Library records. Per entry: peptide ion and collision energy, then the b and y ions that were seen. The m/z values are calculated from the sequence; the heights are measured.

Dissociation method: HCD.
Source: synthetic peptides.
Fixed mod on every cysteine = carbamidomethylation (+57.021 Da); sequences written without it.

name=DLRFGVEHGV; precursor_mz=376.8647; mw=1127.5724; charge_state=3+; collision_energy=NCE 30
#m/z (Th)	abundance	label
118.086	4	y1
175.108	8	y2
193.113	5	b3^2
229.118	6	b2
270.642	6	y5^2
295.158	4	b5^2
312.167	38	y3
372.687	2	y7^2
385.219	32	b3
441.209	49	y4
450.738	100	y8^2
477.743	2	b8^2
506.254	2	b9^2
507.280	27	y9^2
532.288	4	b4
540.278	16	y5
589.309	69	b5
597.299	19	y6
688.378	1	b6
744.367	4	y7
817.420	4	b7

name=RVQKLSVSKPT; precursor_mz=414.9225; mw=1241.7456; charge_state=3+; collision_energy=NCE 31
#m/z (Th)	abundance	label
120.066	19	y1
217.118	87	y2
256.177	22	b2
256.669	5	b4^2
309.676	2	y6^2
313.211	74	b5^2
345.213	9	y3
356.727	11	b6^2
384.235	50	b3
430.266	8	y8^2
432.245	23	y4
512.330	100	b4
513.825	41	b9^2
531.314	15	y5
618.346	54	y6
625.414	9	b5
712.446	6	b6
731.430	7	y7
811.515	7	b7
898.547	8	b8

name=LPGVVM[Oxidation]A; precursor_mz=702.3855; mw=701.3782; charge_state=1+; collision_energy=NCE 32
#m/z (Th)	abundance	label
211.144	22	b2
237.090	46	y2
268.166	41	b3
336.159	64	y3
367.234	84	b4
435.227	4	y4
466.302	73	b5
492.249	5	y5
589.301	100	y6
613.338	19	b6